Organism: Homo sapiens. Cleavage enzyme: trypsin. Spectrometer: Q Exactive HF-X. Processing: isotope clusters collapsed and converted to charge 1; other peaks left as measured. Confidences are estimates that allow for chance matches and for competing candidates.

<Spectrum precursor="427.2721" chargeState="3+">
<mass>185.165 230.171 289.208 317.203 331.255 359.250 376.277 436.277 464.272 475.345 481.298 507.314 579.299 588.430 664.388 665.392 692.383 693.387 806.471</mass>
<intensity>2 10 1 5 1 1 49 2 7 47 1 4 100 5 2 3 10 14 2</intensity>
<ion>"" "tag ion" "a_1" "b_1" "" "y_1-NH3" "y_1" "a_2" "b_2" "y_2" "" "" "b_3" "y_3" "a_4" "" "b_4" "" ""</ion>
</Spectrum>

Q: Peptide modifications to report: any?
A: Yes, this peptide has a TMT 6/10/11-plex tag on the N-terminus and a TMT 6/10/11-plex tag on K7.

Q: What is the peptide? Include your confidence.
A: (+229.16)-SFDLLVK(+229.16)
Estimated confidence: almost certain
Competing matches: none found

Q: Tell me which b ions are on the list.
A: b1, b2, b3 and b4.

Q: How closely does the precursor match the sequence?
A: Calculated m/z: 427.2724; error: -0.7 ppm.